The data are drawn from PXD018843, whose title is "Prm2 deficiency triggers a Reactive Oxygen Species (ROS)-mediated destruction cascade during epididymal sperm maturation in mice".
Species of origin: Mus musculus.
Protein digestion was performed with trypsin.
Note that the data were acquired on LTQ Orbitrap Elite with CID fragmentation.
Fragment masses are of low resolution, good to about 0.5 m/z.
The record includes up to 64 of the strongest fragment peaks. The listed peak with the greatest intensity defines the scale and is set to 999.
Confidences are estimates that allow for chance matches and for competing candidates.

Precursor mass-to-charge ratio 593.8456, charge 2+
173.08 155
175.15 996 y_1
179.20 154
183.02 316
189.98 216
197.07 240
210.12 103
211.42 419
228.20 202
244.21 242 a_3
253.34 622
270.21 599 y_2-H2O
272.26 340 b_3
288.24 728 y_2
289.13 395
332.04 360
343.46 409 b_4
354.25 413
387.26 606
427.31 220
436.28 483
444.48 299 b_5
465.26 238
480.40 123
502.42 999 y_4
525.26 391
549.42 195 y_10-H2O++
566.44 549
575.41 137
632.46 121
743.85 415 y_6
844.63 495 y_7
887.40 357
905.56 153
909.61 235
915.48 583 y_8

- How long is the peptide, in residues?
  It contains 11 residues.

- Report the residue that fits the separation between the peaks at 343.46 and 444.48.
  The two peaks differ by 101.02; this matches threonine (T), residue mass 101.05.

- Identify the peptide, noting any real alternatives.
  AAEATLQTLLR, secure, 99%